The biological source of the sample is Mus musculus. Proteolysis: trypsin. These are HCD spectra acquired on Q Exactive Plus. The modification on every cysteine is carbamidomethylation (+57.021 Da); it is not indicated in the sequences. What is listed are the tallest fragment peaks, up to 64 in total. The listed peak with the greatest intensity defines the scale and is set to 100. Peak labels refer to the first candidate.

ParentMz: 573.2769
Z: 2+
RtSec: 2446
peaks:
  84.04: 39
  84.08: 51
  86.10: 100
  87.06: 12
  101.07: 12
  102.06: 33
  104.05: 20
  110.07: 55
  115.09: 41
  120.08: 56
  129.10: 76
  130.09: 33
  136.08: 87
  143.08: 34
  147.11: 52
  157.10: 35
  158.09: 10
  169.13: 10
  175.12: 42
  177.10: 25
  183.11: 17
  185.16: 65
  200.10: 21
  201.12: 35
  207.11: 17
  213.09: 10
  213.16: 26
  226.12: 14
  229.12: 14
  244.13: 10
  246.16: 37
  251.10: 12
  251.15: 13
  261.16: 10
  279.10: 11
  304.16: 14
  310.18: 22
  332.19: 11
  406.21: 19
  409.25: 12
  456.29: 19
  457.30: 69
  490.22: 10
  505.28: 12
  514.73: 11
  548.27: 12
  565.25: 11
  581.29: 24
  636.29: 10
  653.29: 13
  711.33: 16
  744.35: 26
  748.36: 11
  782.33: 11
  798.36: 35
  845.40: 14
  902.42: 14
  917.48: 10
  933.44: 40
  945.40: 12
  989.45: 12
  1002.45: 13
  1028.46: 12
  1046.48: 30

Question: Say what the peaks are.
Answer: y1+ +K at 147.11, y2+ +Y at 310.18, y3+ +V at 409.25, y5+ +GD at 581.29, y6+ +Y at 744.35, y7+ +T at 845.40, y8+ +G at 902.42, y9+ +S at 989.45, y10+ +G at 1046.48, b2+ +VG at 157.10, b3+ +S at 244.13, y1-NH3+ at 130.09, y10-H2O+ at 1028.46, y10-H2O++ at 514.73, b3-H2O+ at 226.12, a2+ at 129.10, immonium K-NH3 at 84.08, immonium Y at 136.08

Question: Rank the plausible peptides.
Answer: VGSGTYGDVYK
Conf.: 0.99

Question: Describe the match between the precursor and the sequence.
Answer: Compared with the calculated m/z (573.2773), the error amounts to -0.7 ppm.